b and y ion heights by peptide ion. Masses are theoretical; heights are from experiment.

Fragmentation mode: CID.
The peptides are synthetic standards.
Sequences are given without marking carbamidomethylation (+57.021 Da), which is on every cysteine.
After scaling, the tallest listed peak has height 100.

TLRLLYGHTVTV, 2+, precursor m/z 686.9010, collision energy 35
219.134	4	y2
371.240	6	b3
419.250	1	y4
477.780	30	b8^2
484.324	3	b4
528.303	100	b9^2
556.309	46	y5
577.838	77	b10^2
579.835	7	y10^2
597.408	32	b5
613.330	12	y6
628.362	61	b11^2
636.377	1	y11^2
760.472	26	b6
776.394	7	y7
817.493	13	b7
889.478	3	y8
954.552	25	b8
1002.562	4	y9
1055.600	7	b9
1154.668	4	b10

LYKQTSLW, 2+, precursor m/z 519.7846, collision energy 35
205.097	53	y1
277.155	23	b2
318.181	14	y2
405.250	12	b3
417.740	4	b7^2
463.243	4	y7^2
506.261	5	y4
533.308	7	b4
634.356	27	b5
721.388	14	b6
762.414	100	y6
834.472	99	b7
925.478	11	y7

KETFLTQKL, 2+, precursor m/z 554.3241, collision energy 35
258.145	22	b2
260.197	34	y2
359.193	16	b3
360.700	6	b6^2
388.255	10	y3
488.777	18	b8^2
489.303	82	y4
490.277	12	y8^2
506.261	20	b4
602.387	34	y5
619.345	66	b5
720.393	36	b6
749.456	22	y6
848.451	100	b7
850.503	76	y7
976.546	20	b8
979.546	80	y8

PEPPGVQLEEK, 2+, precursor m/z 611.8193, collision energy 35
227.103	5	b2
498.772	100	y9^2
899.483	2	y8
996.536	21	y9

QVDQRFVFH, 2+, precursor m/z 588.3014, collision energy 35
228.134	4	b2
275.145	1	y4^2
303.145	51	y2
343.161	9	b3
353.195	3	y5^2
387.698	1	b6^2
402.214	9	y3
417.224	50	y6^2
437.233	3	b7^2
471.220	8	b4
474.738	40	y7^2
510.767	30	b8^2
524.272	15	y8^2
549.282	11	y4
627.321	5	b5
705.383	6	y5
774.389	10	b6
833.442	37	y6
873.458	65	b7
948.469	31	y7
1020.526	100	b8

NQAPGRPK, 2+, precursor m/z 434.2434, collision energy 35
147.113	2	y1
243.109	46	b2
244.166	9	y2
313.193	2	y6^2
314.146	44	b3
377.222	5	y7^2
457.288	3	y4
554.341	100	y5
624.321	6	b6
625.378	68	y6
721.374	2	b7
753.437	2	y7

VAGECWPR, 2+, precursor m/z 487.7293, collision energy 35
171.113	17	b2
175.119	2	y1
228.134	2	b3
272.172	17	y2
309.644	3	y4^2
357.177	10	b4
374.166	2	y5^2
402.677	20	y6^2
438.195	29	y7^2
458.251	14	y3
517.208	4	b5
618.282	31	y4
703.287	11	b6
747.324	5	y5
800.340	2	b7
804.346	100	y6
875.383	13	y7

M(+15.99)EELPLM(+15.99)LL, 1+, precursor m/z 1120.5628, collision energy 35
392.221	2	y3
406.128	1	b3
505.305	2	y4
519.212	2	b4
602.358	100	y5
616.265	1	b5
715.442	16	y6
729.349	8	b6
844.485	3	y7
876.384	25	b7
989.468	50	b8

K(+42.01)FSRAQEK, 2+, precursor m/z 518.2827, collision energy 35
147.113	6	y1
276.155	43	y2
316.180	4	y5^2
316.679	12	b5^2
318.181	18	b2
359.696	5	y6^2
380.709	21	b6^2
404.214	13	y3
405.213	20	b3
433.230	14	y7^2
445.230	30	b7^2
475.251	27	y4
561.314	18	b4
631.352	18	y5
632.352	23	b5
718.384	45	y6
760.410	86	b6
865.453	13	y7
889.453	100	b7

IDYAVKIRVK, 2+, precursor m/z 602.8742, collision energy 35
229.118	3	b2
246.181	2	y2
371.769	3	y6^2
392.182	8	b3
402.282	11	y3
407.287	5	y7^2
463.219	9	b4
480.287	18	b8^2
488.819	100	y8^2
515.366	28	y4
529.821	7	b9^2
546.332	14	y9^2
562.287	7	b5
643.461	31	y5
690.382	2	b6
742.530	18	y6
803.466	5	b7
813.567	10	y7
959.567	4	b8
976.630	4	y8
1058.636	5	b9
1091.657	1	y9